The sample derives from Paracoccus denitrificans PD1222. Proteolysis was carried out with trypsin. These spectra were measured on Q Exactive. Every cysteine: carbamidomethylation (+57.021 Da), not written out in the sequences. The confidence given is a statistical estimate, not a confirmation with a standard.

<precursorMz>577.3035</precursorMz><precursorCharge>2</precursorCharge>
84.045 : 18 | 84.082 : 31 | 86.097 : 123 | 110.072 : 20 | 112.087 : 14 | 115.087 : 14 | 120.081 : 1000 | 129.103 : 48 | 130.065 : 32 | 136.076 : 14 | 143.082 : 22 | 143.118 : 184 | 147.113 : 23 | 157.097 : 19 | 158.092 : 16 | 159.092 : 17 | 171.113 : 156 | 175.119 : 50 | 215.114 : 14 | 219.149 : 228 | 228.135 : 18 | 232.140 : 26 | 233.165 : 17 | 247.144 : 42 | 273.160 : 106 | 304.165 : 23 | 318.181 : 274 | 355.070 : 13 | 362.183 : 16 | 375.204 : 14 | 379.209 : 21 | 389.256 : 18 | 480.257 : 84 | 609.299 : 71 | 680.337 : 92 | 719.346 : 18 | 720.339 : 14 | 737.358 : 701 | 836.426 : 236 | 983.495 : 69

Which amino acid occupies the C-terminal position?
Arginine [R].

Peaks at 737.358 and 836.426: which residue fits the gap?
A residue mass of 99.068, that of valine (V), matches the observed gap of 99.068.

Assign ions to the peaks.
84.045 [immonium E-H2O], 86.097 [immonium L/I], 112.087 [immonium R-NH3], 120.081 [immonium F], 129.103 [internal VG-CO], 143.118 [a_2], 157.097 [internal VG], 158.092 [y_1-NH3], 171.113 [b_2], 175.119 [y_1], 215.114 [y_2-NH3], 219.149 [internal FV-CO], 228.135 [internal VGA], 232.140 [y_2], 247.144 [internal FV], 304.165 [internal FVG], 318.181 [b_3], 362.183 [y_3-NH3], 375.204 [internal FVGA], 379.209 [y_3], 480.257 [y_4], 609.299 [y_5], 680.337 [y_6], 719.346 [y_7-H2O], 737.358 [y_7], 836.426 [y_8], 983.495 [y_9]

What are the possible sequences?
1. GLFVGAETFGR, near certain

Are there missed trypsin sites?
Count: 0.

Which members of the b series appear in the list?
b2 and b3.

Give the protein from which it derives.
2-hydroxychromene-2-carboxylate isomerase (Pden_3822, A1B8P4), residues 148 to 158.

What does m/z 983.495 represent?
m/z 983.495 = y_9; the last 9 residues (FVGAETFGR), charge 1+.